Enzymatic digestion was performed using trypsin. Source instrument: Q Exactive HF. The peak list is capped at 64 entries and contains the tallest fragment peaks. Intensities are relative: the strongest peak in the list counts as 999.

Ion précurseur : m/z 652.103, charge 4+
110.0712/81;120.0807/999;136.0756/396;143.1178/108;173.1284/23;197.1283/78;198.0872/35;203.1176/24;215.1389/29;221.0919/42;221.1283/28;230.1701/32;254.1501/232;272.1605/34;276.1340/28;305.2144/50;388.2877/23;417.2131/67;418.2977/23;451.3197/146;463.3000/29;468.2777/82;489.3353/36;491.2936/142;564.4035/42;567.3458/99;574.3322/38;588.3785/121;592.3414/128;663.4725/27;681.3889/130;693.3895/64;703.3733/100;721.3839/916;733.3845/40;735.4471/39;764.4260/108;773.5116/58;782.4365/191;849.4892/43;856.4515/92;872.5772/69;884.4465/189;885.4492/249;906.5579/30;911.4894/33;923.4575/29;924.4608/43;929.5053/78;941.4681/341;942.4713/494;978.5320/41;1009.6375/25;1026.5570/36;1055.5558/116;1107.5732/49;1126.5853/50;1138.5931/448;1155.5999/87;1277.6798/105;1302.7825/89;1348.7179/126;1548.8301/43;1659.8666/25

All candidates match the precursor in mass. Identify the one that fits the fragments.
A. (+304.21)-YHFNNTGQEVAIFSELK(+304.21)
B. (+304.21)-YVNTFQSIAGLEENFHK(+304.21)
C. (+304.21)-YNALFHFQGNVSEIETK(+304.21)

The answer is B, (+304.21)-YVNTFQSIAGLEENFHK(+304.21).

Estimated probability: 99%
Labelled peaks: 451.3197 y1+; 588.3785 y2+; 735.4471 y3+; 849.4892 y4+; 978.5320 y5+; 1107.5732 y6+; 1277.6798 y8+; 1348.7179 y9+; 1548.8301 y11+; 468.2777 b1+; 567.3458 b2+; 681.3889 b3+; 782.4365 b4+; 929.5053 b5+; 1659.8666 y12-NH3+; 764.4260 b4-H2O+; 911.4894 b5-H2O+; 1126.5853 b7-H2O+; 254.1501 int. SIA-H2O; 272.1605 int. SIA; 110.0712 immonium H; 120.0807 immonium F; 136.0756 immonium Y; 305.2144 tag ion